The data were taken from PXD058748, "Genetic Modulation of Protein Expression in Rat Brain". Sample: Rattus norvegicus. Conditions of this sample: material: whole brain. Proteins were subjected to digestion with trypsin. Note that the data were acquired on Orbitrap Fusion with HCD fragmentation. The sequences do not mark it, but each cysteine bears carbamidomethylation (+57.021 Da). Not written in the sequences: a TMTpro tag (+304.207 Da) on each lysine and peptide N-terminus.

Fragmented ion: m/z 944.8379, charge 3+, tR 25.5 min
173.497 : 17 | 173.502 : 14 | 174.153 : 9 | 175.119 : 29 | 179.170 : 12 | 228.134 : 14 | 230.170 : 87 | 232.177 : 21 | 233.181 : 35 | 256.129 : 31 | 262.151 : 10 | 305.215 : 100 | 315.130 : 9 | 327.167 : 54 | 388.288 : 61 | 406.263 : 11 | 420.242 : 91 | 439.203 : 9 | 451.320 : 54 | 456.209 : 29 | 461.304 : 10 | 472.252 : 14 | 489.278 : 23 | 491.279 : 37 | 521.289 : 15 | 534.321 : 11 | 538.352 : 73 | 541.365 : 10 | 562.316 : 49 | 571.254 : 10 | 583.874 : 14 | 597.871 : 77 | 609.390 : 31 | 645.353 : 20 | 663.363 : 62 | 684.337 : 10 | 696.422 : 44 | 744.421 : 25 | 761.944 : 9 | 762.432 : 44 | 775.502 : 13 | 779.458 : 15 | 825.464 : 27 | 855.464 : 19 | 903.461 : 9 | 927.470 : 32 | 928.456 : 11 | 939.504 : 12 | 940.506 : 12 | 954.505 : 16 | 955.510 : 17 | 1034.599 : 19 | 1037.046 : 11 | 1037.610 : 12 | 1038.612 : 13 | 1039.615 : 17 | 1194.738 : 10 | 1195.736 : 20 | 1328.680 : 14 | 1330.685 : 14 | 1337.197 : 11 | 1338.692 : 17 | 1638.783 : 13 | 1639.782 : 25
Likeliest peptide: DAATVKPTENNEEESASK - 0.99
PTMs: only the fixed ones
Share of listed intensity explained: 50%
Backbone bonds with an ion: 12 of 17
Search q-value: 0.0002
Precursor neutral mass: 2831.492 Da
Residues whose order the peaks leave open: P7-E12
Matched peaks:
173.497 : 17 (none) | 173.502 : 14 (none) | 174.153 : 9 (none) | 175.119 : 29 (none) | 179.170 : 12 (none) | 228.134 : 14 (none) | 230.170 : 87 (none) | 232.177 : 21 (none) | 233.181 : 35 (none) | 256.129 : 31 (none) | 262.151 : 10 (none) | 305.215 : 100 (cleaved tag) | 315.130 : 9 (none) | 327.167 : 54 (none) | 388.288 : 61 (none) | 406.263 : 11 (none) | 420.242 : 91 (b_1) | 439.203 : 9 (none) | 451.320 : 54 (y_1) | 456.209 : 29 (none) | 461.304 : 10 (none) | 472.252 : 14 (none) | 489.278 : 23 (none) | 491.279 : 37 (b_2) | 521.289 : 15 (none) | 534.321 : 11 (a_3) | 538.352 : 73 (y_2) | 541.365 : 10 (none) | 562.316 : 49 (b_3) | 571.254 : 10 (none) | 583.874 : 14 (none) | 597.871 : 77 (b_6 2+) | 609.390 : 31 (y_3) | 645.353 : 20 (b_4-H2O) | 663.363 : 62 (b_4) | 684.337 : 10 (none) | 696.422 : 44 (y_4) | 744.421 : 25 (b_5-H2O) | 761.944 : 9 (none) | 762.432 : 44 (b_5) | 775.502 : 13 (none) | 779.458 : 15 (none) | 825.464 : 27 (y_5) | 855.464 : 19 (none) | 903.461 : 9 (none) | 927.470 : 32 (none) | 928.456 : 11 (none) | 939.504 : 12 (none) | 940.506 : 12 (none) | 954.505 : 16 (y_6) | 955.510 : 17 (y_6 M+1) | 1034.599 : 19 (none) | 1037.046 : 11 (none) | 1037.610 : 12 (none) | 1038.612 : 13 (none) | 1039.615 : 17 (none) | 1194.738 : 10 (b_6) | 1195.736 : 20 (none) | 1328.680 : 14 (none) | 1330.685 : 14 (none) | 1337.197 : 11 (none) | 1338.692 : 17 (none) | 1638.783 : 13 (y_12) | 1639.782 : 25 (y_12 M+1)